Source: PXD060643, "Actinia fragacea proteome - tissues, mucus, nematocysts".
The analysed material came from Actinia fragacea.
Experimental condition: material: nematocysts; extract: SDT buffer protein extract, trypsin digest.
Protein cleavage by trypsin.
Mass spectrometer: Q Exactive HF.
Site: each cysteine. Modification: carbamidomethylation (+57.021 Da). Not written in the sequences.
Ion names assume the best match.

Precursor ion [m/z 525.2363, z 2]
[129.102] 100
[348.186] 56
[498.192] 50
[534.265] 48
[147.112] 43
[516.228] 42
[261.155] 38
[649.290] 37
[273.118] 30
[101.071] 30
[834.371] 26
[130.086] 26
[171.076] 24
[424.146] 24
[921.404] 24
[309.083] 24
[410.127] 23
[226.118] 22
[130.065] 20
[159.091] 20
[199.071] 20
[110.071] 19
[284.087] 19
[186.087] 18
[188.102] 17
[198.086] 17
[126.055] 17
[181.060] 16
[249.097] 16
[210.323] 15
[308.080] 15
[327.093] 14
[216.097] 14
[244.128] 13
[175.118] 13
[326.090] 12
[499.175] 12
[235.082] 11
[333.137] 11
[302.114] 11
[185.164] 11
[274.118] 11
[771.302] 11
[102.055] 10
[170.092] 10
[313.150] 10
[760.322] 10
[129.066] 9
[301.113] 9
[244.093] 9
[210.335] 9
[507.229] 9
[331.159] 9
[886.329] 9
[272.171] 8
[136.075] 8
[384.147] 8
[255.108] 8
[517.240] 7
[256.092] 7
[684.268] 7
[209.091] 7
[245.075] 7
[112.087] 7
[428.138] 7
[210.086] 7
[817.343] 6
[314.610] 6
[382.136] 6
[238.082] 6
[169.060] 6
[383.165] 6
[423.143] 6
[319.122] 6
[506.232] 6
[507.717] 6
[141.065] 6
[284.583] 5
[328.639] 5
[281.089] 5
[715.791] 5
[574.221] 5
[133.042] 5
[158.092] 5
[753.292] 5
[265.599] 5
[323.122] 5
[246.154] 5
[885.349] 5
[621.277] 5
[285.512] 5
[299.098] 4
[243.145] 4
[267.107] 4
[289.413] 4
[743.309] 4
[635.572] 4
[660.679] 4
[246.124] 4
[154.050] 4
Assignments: y1 +K = 147.112; y2 +N = 261.155; y3 +S = 348.186; y4 +W = 534.265; y5 +D = 649.290; y7 +GQ = 834.371; y8 +S = 921.404; b2 +QS = 216.097; b3 +G = 273.118; y1-H2O = 129.102; y1-NH3 = 130.086; y2-H2O = 243.145; y2-NH3 = 244.128; y3-NH3 = 331.159; y4-NH3 = 517.240; y6-NH3 = 760.322; y7-NH3 = 817.343; b2-H2O = 198.086; b2-NH3 = 199.071; b3-H2O = 255.108; b3-NH3 = 256.092; b4-H2O = 383.165; b4-NH3 = 384.147; b5-H2O = 498.192; b5-NH3 = 499.175; b6-H2O = 684.268; b7-H2O = 771.302; b8-H2O = 885.349; b8-NH3 = 886.329; a1 = 101.071; a2 = 188.102; precursor-H2O(2+) = 516.228; internal GQ-CO = 158.092; internal GQ = 186.087; internal QD = 244.093; internal WS-CO = 246.124; internal WS = 274.118; internal GQD = 301.113; internal DW = 302.114; W immonium = 159.091
Peptide matches:
  QSGQDWSNK [99%]
Mods: none; Calculated monoisotopic mass: 1048.4574 Da; Error: +0.6 ppm; Matched intensity: 59%; From protein: Na(+)/H(+) exchange regulatory cofactor NHE-RF1-like (LOC116300885, A0A6P8IG82); Position in protein: 257-265